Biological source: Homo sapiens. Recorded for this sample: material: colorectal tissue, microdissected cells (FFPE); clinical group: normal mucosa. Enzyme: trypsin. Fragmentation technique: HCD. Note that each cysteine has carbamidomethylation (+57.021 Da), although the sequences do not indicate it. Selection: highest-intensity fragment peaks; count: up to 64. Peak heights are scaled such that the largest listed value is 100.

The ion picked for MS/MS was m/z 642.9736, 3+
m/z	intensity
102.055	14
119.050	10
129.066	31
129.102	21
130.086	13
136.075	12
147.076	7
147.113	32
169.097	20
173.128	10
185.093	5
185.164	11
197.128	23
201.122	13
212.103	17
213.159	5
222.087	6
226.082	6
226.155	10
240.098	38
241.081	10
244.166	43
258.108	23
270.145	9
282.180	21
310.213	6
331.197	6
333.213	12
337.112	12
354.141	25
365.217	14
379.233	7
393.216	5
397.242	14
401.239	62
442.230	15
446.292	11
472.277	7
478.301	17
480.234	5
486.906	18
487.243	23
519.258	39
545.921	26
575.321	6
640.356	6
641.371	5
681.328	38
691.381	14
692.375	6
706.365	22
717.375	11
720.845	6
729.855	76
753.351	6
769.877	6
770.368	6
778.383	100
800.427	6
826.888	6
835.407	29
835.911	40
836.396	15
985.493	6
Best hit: EQNPPPARSEDMPFSPK (prob. 0.99)
Mods: none; Molecular formula: C83H127N23O28S; Theoretical neutral mass: 1925.8942 Da; Backbone bonds with an ion: 9 of 16; From protein: TP53-binding protein 1 (TP53BP1, Q12888); Precursor neutral mass: 1925.899 Da
Fragment annotation: 102.055: a1+ | 129.102: y1-H2O+ | 130.086: y1-NH3+ | 147.113: y1+ | 169.097: PA internal | 185.093: SP internal | 212.103: NP internal | 226.155: y2-H2O+ | 240.098: b2-H2O+ | 241.081: b2-NH3+ | 244.166: y2+ | 258.108: b2+ | 331.197: y3+ | 354.141: b3-H2O+ | 480.234: b9-H2O++ | 519.258: y14+++ | 575.321: y5+ | 681.328: y12++ | 706.365: y6+ | 720.845: y13-H2O++ | 729.855: y13++ | 769.877: y14-NH3++ | 778.383: y14++ | 826.888: y15-NH3++ | 835.407: y15++ | 835.911: y15++ iso1